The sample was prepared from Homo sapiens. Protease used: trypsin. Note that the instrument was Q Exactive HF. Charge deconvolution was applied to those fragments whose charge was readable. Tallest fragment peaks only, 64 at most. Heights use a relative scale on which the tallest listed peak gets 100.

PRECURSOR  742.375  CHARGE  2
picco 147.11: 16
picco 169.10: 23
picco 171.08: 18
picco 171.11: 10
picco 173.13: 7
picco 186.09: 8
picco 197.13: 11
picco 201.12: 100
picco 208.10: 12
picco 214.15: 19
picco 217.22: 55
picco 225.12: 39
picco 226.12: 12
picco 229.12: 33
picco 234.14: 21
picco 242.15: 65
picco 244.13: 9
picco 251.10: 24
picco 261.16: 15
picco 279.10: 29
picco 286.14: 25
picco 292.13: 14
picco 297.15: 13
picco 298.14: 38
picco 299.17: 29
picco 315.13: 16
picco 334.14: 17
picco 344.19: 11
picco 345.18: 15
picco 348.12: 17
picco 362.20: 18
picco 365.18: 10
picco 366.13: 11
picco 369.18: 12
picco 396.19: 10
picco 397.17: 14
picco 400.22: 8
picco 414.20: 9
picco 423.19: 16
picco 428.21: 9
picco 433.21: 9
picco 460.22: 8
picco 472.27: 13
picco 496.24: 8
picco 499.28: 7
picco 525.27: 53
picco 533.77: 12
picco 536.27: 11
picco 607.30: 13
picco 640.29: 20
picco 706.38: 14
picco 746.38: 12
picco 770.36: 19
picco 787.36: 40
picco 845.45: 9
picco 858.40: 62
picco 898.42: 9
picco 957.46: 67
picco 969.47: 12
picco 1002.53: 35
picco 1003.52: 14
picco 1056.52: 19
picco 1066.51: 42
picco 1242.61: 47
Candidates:
  LQGEVVAFDYQSK	99%
Theoretical neutral mass: 1482.7355 Da; Share of listed intensity explained: 46%; Protein match: Protein LSM12 (LSM12, Q3MHD2); Stretches of unproven order: L1-Q2
Annotated peaks:
y1	147.11
a2	214.15
b2-NH3	225.12
y2	234.14
b2	242.15
int GEV	286.14
b3	299.17
int QGE	315.13
int AFD	334.14
y3-H2O	344.19
y3-NH3	345.18
y3	362.20
a4	400.22
int QGEV	414.20
b4	428.21
int VAFD	433.21
y4	525.27
y5	640.29
y6	787.36
y7	858.40
y8	957.46
y9	1056.52
y11	1242.61